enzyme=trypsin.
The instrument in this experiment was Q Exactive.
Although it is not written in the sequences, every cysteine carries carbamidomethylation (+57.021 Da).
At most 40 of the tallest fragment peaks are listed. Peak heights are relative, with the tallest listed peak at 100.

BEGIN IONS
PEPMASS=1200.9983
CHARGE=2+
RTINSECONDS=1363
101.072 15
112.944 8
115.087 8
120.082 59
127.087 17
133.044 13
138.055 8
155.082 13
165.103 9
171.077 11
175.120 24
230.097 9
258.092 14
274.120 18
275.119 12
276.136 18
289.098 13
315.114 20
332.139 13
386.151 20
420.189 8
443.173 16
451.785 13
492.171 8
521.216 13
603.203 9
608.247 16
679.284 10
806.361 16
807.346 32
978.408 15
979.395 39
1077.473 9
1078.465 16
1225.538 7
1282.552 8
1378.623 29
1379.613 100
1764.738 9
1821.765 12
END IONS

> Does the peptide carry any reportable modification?
Yes, this peptide has deamidation on Q21.

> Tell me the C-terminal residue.
Arginine, R.

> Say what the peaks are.
175.120 y1
521.216 y4
608.247 y5
679.284 y6
807.346 y7
979.395 y9
1078.465 y10
1225.538 y11
1282.552 y12
1379.613 y13
1764.738 y16
1821.765 y17
420.189 b4
274.120 b3-H2O
127.087 internal GP-CO
155.082 internal GP
230.097 internal PC-CO
258.092 internal PC
276.136 internal FQ
289.098 internal QC
315.114 internal CGP
386.151 internal PCQ
443.173 internal QCGP
101.072 imm. Q
120.082 imm. F
133.044 imm. C(cam)

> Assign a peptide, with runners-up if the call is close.
GSFQCGPCQPGFVGDQASGCQ(deam)R, almost certain

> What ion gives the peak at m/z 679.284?
m/z 679.284 is y6: the last 6 residues (ASGCQR), charge 1+.

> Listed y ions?
y1, y4, y5, y6, y7, y9, y10, y11, y12, y13, y16 and y17.

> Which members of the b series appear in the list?
b4.